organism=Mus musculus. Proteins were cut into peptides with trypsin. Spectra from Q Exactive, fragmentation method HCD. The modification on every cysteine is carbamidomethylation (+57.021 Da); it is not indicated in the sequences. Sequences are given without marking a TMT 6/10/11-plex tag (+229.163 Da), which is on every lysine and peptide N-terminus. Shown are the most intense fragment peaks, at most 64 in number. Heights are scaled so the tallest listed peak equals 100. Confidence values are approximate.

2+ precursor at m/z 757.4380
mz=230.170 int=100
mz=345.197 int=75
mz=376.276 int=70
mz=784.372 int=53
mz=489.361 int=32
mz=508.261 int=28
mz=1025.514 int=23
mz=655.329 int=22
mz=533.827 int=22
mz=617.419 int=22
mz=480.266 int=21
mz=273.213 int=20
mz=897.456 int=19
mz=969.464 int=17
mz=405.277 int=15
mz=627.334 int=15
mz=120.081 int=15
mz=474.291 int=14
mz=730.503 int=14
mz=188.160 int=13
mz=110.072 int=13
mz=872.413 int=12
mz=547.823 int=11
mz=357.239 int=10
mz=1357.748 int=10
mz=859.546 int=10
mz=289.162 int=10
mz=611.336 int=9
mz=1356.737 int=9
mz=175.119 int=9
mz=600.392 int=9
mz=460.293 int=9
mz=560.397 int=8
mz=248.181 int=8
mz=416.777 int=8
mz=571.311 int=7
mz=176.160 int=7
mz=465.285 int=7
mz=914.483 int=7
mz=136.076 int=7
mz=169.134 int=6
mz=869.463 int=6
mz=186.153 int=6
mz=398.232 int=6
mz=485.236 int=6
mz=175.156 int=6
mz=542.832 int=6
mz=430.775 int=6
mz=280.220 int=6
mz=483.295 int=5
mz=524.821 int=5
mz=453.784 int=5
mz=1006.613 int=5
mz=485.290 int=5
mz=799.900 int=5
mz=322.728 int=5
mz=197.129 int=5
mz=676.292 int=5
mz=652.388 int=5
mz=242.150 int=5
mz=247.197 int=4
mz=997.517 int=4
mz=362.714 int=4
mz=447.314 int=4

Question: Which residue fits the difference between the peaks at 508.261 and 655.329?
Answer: The gap comes to 147.068. The residue that fits is phenylalanine (F), residue mass 147.068.

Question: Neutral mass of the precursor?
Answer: 1512.861 Da = 2 × (m/z − 1.00728).

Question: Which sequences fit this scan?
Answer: {"DYFEIQIK": "secure"}

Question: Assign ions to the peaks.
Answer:
230.170  intact tag
345.197  b1
376.276  y1
784.372  b4
489.361  y2
508.261  b2
1025.514  b6
655.329  b3
617.419  y3
480.266  a2
897.456  b5
627.334  a3
120.081  imm. F
730.503  y4
357.239  y4-NH3²⁺
859.546  y5
600.392  y3-NH3
136.076  imm. Y
869.463  a5
1006.613  y6
242.150  internal-IQ
997.517  a6